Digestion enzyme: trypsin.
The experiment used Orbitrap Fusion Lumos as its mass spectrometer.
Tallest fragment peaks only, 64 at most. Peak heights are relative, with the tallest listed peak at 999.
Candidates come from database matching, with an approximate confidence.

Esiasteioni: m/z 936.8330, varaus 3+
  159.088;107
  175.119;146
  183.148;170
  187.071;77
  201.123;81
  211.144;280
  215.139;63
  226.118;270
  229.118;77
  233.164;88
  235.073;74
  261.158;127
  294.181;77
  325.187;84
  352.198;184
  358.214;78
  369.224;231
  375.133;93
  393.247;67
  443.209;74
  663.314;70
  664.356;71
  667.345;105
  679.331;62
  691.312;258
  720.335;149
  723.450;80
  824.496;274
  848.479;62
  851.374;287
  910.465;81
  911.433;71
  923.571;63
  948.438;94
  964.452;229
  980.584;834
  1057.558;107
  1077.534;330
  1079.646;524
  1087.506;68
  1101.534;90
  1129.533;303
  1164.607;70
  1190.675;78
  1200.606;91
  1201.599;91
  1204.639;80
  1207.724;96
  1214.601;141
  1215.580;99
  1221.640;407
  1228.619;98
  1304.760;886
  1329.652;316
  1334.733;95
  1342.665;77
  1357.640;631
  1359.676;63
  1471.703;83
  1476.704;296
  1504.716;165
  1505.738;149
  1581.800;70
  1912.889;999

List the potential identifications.
AFNDSRPPPFVEFPQVGVTIQLPPR - confident, 99%

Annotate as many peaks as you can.
y1 175.119, int. LP-CO 183.148, int. VT 201.123, int. LP 211.144, int. TI 215.139, int. PQ 226.118, int. VE 229.118, int. PQV 325.187, y3-NH3 352.198, y3 369.224, b8 2+ 443.209, a6 663.314, int. PPPFVE 667.345, b12 2+ 679.331, b6 691.312, y6 723.450, y7 824.496, y8 923.571, b9-H2O 964.452, y9 980.584, y10 1079.646, b10 1129.533, y11-NH3 1190.675, a11 1200.606, a11 isotope 1201.599, y11 1207.724, b11 1228.619, y12 1304.760, a12 1329.652, b12 1357.640, b13 1504.716

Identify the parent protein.
CASC1 C-terminal domain-containing protein (g.5123, A0A1B6FPG4, Cuerna arida), residues 167 to 191.